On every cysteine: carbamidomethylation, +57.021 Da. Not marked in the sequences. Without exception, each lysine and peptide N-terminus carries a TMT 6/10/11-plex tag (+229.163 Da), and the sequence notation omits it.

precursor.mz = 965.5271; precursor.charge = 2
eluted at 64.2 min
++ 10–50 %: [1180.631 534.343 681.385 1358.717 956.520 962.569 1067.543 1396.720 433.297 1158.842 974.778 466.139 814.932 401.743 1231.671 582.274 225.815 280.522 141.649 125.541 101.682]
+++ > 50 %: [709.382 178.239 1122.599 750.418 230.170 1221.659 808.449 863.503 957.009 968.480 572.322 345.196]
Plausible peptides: {"DLNHVCVISETGK": 0.99}
Modified residues: only the fixed ones
Formula: C77[13C]8H142N20[15N]2O26S
Explained intensity: 74%
Backbone bonds with an ion: 9 of 12
Observed mass: 1929.040 Da
Residues the ladder does not order: L2-N3, S9-E10, G12-K13
Ion assignments: 709.38 is b(4), 1122.60 is y(8), 750.42 is y(5), 230.17 is intact tag, 1221.66 is y(9), 808.45 is b(5), 863.50 is y(6), 957.01 is parent-NH3 2+, 968.48 is b(6), 572.32 is b(3), 345.20 is b(1), 1180.63 is b(8), 534.34 is y(3), 681.39 is a(4), 1358.72 is y(10), 956.52 is parent-H2O 2+, 962.57 is y(7), 1067.54 is b(7), 433.30 is y(2)

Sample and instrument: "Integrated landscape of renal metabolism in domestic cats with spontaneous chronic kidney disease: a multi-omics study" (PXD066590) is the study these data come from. The sample was taken from Felis catus. Conditions of this sample: material: kidney cortex. Proteins were cut into peptides with trypsin. The instrument was Orbitrap Fusion Lumos.